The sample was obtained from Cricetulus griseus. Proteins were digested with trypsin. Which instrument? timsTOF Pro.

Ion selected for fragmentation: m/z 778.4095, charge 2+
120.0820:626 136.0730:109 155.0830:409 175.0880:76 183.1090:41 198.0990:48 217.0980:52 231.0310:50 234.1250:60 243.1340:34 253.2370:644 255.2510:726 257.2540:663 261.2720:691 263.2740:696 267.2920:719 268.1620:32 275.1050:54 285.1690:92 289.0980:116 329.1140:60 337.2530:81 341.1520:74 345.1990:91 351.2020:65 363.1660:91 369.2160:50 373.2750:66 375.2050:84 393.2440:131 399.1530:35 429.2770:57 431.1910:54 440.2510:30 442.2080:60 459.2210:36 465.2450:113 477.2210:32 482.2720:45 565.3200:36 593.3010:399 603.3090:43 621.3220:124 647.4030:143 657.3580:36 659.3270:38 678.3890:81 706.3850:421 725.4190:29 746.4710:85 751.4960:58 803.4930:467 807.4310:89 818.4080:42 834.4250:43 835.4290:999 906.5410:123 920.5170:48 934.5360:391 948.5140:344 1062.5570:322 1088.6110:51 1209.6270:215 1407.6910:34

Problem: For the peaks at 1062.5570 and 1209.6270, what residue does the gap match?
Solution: The step is 147.0700; phenylalanine (F) has residue mass 147.0684 and matches it.

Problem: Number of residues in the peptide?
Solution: 10 residues in total.

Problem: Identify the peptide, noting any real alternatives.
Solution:
1) [TMTpro]-C[Carbamidomethyl]QLEINFNTL - 99%

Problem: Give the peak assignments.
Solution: 120.0820 (imm F); 363.1660 (int. FNT); 375.2050 (int. INF); 465.2450 (b1); 593.3010 (b2); 678.3890 (a3); 706.3850 (b3); 807.4310 (a4); 818.4080 (b4-NH3); 835.4290 (b4); 920.5170 (a5); 948.5140 (b5); 1062.5570 (b6); 1209.6270 (b7); 1407.6910 (b9-NH3)

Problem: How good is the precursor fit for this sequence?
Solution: By calculation the m/z is 778.4091, which means an error of +0.5 ppm.

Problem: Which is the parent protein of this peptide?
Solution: Actinin, alpha 1 (Actn1, A0A8C2M8H1), residues 332 to 341 (not unique: other genes encoding it, 10).